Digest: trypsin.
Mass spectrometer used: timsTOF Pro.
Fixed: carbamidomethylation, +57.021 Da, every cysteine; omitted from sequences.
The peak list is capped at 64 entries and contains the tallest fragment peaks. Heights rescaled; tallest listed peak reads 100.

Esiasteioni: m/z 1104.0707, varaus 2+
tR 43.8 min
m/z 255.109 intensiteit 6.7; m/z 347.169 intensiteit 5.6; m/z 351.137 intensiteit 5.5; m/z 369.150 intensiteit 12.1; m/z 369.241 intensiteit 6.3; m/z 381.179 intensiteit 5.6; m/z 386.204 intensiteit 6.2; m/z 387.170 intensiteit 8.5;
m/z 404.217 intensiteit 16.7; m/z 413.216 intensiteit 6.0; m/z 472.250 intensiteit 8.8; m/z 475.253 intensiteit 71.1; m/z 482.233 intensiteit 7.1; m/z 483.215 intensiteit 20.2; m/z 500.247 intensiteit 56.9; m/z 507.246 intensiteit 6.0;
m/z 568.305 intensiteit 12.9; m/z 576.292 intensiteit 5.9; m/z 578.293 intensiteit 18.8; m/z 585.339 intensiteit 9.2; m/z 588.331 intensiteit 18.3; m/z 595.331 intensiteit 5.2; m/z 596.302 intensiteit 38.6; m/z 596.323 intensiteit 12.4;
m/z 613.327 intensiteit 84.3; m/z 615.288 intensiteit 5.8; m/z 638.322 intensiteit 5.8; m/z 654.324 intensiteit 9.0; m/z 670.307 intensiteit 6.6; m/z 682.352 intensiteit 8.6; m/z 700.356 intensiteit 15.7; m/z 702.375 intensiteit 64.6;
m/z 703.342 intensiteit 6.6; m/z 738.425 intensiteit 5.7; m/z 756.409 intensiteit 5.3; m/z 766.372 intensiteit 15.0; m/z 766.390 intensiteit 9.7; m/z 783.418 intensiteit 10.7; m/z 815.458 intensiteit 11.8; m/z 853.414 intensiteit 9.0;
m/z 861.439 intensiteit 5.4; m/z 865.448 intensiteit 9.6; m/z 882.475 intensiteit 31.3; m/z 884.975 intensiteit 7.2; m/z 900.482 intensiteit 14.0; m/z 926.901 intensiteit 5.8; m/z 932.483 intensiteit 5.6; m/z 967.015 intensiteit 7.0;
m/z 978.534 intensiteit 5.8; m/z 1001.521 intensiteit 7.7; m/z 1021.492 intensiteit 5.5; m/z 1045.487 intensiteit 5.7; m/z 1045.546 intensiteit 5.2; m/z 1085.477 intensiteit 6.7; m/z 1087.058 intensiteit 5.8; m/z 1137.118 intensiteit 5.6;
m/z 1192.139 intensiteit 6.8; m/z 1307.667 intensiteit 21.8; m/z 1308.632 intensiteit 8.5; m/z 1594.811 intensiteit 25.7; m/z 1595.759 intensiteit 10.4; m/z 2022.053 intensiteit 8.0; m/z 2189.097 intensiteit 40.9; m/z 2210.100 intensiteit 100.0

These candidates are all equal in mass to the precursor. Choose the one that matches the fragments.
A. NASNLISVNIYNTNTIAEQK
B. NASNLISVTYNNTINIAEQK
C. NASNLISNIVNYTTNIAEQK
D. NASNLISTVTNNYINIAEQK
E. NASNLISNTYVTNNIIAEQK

Answer D: NASNLISTVTNNYINIAEQK.

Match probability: 99%
Ions assigned: 255.109 is b_3-H2O | 369.150 is b_4-H2O | 386.204 is y_3-H2O | 387.170 is b_4 | 404.217 is y_3 | 472.250 is a_5 | 475.253 is y_4 | 482.233 is b_5-H2O | 483.215 is b_5-NH3 | 500.247 is b_5 | 585.339 is a_6 | 588.331 is y_5 | 595.331 is b_6-H2O | 596.302 is b_6-NH3 | 613.327 is b_6 | 654.324 is y_11^2+ | 682.352 is b_7-H2O | 700.356 is b_7 | 702.375 is y_6 | 815.458 is y_7 | 882.475 is b_9-H2O | 900.482 is b_9 | 978.534 is y_8 | 1001.521 is b_10 | 1307.667 is y_11 | 1594.811 is y_14 | 2022.053 is y_18